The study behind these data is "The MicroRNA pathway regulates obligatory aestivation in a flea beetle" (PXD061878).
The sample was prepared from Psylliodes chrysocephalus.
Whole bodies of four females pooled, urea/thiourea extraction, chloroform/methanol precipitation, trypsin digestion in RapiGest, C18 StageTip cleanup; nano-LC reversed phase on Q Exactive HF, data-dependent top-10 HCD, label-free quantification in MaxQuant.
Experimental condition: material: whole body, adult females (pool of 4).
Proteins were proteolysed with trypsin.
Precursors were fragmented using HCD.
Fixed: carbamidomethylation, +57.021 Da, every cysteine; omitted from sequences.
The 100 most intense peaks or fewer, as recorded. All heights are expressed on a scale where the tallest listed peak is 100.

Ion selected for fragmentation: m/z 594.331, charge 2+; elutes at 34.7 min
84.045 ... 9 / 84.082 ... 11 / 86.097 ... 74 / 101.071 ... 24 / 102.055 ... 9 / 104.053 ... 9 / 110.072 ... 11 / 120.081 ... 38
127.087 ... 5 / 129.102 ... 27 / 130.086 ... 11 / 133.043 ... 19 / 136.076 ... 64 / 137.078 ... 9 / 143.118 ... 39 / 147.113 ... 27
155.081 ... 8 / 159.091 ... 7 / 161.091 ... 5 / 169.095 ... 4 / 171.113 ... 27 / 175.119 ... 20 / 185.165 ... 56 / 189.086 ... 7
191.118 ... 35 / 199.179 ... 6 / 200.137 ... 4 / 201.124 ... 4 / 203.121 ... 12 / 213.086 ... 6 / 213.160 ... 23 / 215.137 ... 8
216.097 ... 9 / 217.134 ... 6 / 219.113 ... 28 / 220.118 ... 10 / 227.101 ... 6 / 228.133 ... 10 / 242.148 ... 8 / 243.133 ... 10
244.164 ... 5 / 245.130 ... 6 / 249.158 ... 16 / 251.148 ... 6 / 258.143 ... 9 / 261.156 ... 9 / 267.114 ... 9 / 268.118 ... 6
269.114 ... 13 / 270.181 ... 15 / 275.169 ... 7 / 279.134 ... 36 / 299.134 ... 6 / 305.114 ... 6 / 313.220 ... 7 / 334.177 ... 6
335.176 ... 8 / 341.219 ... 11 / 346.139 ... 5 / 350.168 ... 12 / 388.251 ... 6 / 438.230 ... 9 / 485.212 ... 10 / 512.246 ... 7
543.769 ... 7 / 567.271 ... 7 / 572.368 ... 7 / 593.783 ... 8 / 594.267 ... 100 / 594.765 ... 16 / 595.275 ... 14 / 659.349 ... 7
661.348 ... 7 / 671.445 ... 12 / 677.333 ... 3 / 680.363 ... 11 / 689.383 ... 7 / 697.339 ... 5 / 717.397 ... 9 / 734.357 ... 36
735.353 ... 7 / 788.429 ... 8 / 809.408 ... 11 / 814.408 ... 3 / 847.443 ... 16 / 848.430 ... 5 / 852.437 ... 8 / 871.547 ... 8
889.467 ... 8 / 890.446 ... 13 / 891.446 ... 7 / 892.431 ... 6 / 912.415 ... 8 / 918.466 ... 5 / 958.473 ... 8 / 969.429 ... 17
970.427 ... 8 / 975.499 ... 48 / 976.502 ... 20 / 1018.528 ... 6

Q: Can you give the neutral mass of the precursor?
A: Mass (neutral) 1186.647 Da, computed as (m/z − 1.00728) × 2.

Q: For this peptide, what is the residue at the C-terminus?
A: R, that is, arginine.

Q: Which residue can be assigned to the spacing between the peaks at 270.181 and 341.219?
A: Taking the difference yields 71.038, in agreement with alanine (A), residue mass 71.037.

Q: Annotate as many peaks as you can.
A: y1 (175.119), y5 (677.333), y6 (734.357), y7 (847.443), y9 (975.499), b2 (213.160), b3 (270.181), b4 (341.219), y9-NH3 (958.473), a2 (185.165), int. VGA (228.133), int. GAL (242.148), int. LGS (258.143), immonium Q-NH3 (84.045), immonium L/I (86.097), immonium Q (101.071), immonium W (159.091), y9 isotope (976.502)

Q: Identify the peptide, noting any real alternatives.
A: {"IVGALGSTWQR": "confident"}

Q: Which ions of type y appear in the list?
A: y1, y5, y6, y7 and y9.

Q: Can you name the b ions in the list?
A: b2, b3 and b4.

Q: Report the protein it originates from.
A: E3 ubiquitin-protein ligase (PSYICH_LOCUS14504, A0A9P0D814), residues 1399 to 1409.

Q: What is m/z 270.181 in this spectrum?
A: The ion b3 gives the peak at m/z 270.181; it corresponds to the first 3 residues (IVG), charge 1+.